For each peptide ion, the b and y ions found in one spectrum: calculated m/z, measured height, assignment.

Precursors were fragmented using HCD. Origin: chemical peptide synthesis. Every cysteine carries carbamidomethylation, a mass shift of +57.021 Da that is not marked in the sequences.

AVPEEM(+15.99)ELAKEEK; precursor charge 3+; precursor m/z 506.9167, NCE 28
147.113   36 y1
171.113   46 b2
203.103   1 y3++
267.150   3 y4++
276.155   37 y2
302.669   7 y5++
359.211   10 y6++
397.208   1 b4
405.198   24 y3
526.251   3 b5
533.293   36 y4
561.771   16 y9++
604.330   67 y5
626.292   27 y10++
674.819   100 y11++
717.414   26 y6
724.353   3 y12++
846.457   23 y7
993.492   11 y8
1122.535   16 y9
1251.577   7 y10

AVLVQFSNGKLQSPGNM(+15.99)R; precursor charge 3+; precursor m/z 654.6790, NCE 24
171.113   26 b2
284.197   52 b3
295.639   11 y5++
339.155   5 y6++
383.265   25 b4
403.185   2 y7++
459.727   2 y8++
511.324   9 b5
523.774   1 y9++
552.285   6 y10++
579.338   1 b11++
590.271   22 y5
609.306   9 y11++
643.367   4 b12++
652.822   37 y12++
658.392   6 b6
677.304   17 y6
686.883   4 b13++
726.357   67 y13++
790.386   100 y14++
805.362   6 y7
839.920   55 y15++
896.462   47 y16++
918.446   5 y8
1044.584   2 b10
1157.668   2 b11
1372.758   2 b13

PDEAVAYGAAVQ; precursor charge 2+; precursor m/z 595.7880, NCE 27
147.076   100 y1
213.087   4 b2
246.145   40 y2
317.182   7 y3
342.130   14 b3
388.219   2 y4
413.167   30 b4
445.241   12 y5
512.235   27 b5
583.272   27 b6
608.304   9 y6
679.341   9 y7
746.336   17 b7
803.357   16 b8
874.394   30 b9
945.431   47 b10
1044.500   10 b11

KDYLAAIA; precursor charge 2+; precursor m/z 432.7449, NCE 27
203.139   13 y2
244.129   3 b2
296.160   2 b5++
331.679   2 b6++
407.193   1 b3
520.277   4 b4
591.314   18 b5
662.351   100 b6
775.435   12 b7

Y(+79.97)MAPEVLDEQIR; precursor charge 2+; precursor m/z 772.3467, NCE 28
175.119   7 y1
288.203   2 y2
375.077   46 b2
416.262   2 y3
446.115   8 b3
545.304   9 y4
549.793   86 y9++
585.312   22 y10++
660.331   20 y5
771.278   2 b6
773.415   39 y6
872.484   23 y7
1001.526   11 y8
1098.579   100 y9
1169.616   16 y10